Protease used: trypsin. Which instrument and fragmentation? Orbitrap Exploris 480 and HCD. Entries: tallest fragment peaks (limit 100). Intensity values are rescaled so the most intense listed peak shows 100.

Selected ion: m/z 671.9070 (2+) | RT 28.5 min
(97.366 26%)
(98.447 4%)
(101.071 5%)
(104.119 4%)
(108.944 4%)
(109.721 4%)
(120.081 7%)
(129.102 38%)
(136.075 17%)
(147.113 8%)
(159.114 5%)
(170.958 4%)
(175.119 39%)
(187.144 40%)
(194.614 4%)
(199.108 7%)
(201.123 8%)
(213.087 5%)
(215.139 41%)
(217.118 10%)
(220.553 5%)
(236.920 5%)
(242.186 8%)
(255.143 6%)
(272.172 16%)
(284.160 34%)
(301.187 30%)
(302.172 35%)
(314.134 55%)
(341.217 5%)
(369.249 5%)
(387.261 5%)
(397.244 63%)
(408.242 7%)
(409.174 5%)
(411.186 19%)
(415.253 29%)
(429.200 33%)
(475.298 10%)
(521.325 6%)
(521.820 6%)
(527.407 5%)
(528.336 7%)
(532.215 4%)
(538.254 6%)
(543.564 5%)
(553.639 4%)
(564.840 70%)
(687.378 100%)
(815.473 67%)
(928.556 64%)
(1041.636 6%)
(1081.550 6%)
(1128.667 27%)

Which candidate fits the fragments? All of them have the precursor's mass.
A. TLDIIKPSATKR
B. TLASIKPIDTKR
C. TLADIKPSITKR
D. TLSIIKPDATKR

Answer: D, TLSIIKPDATKR. Ion types: b and y; matched: 5 for A, 4 for B, 4 for C and 14 for D.

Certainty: near certain, 99%
Ion assignments: y1 (175.12); a2 (187.14); int(LS) (201.12); int(PD) (213.09); b2 (215.14); int(IK) (242.19); b3-H2O (284.16); int(ATK) (301.19); b3 (302.17); a4 (387.26); b4-H2O (397.24); y7++ (408.24); b4 (415.25); y4 (475.30); y9++ (521.33); b5 (528.34); y10++ (564.84); y6 (687.38); y7 (815.47); y8 (928.56); y9 (1041.64); y10 (1128.67)